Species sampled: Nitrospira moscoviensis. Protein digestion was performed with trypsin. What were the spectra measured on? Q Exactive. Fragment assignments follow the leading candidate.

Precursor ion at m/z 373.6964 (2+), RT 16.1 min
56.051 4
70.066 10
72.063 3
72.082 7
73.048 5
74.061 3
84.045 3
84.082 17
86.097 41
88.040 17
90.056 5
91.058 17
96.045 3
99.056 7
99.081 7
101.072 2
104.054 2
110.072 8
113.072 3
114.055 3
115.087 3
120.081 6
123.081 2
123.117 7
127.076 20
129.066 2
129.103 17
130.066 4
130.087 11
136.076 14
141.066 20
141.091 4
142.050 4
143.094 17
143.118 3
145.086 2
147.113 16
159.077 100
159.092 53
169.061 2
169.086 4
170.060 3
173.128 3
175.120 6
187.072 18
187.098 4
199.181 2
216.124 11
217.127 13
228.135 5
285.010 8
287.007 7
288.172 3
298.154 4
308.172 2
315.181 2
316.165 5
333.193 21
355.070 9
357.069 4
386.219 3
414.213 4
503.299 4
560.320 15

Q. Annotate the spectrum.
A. 147.113 y1 +K, 333.193 y2 +W, 503.299 y4 +GL, 560.320 y5 +G, 187.072 b2 +DA, 129.103 y1-18, 130.087 y1-17, 315.181 y2-18, 316.165 y2-17, 169.061 b2-18, 88.040 a1, 159.077 a2, 101.072 int AG-28, 129.066 int AG, 228.135 int GGL, 414.213 int GGLW, 84.082 immonium K-17, 86.097 immonium L/I, 159.092 immonium W

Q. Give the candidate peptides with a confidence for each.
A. DAGGLWK 0.95